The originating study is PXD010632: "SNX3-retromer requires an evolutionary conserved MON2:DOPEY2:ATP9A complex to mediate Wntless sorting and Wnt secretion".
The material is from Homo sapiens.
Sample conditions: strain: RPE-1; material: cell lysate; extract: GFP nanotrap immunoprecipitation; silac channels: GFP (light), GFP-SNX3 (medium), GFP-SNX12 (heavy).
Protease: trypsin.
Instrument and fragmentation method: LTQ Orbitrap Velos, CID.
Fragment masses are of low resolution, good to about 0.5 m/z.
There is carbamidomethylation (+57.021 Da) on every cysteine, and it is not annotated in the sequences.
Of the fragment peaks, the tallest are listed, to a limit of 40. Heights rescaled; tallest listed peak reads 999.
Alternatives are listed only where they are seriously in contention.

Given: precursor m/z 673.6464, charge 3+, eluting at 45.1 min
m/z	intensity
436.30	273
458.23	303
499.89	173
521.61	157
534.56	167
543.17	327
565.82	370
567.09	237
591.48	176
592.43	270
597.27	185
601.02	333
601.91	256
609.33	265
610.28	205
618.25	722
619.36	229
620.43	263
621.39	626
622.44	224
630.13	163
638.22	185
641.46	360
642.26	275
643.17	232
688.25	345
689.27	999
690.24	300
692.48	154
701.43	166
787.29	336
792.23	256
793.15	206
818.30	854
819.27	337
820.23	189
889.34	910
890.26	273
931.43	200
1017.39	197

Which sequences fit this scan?
IK(+8.01)ADPDGPEAQAEACSGER(+10.01)
P(correct): 99%

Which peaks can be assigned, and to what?
* 689.27 = y6+
* 889.34 = y8+
* 818.30 = y7+
* 618.25 = y5+
* 565.82 = b11++
* 819.27 = y7+ 13C
* 458.23 = y4+
* 690.24 = y6+ 13C
* 436.30 = b4+
* 890.26 = y8+ 13C
* 592.43 = b12-H2O++
* 609.33 = y11++
* 792.23 = y15++
* 619.36 = y5+ 13C
* 931.43 = b9+
* 1017.39 = y9+
* 701.43 = b14++
* 692.48 = b14-H2O++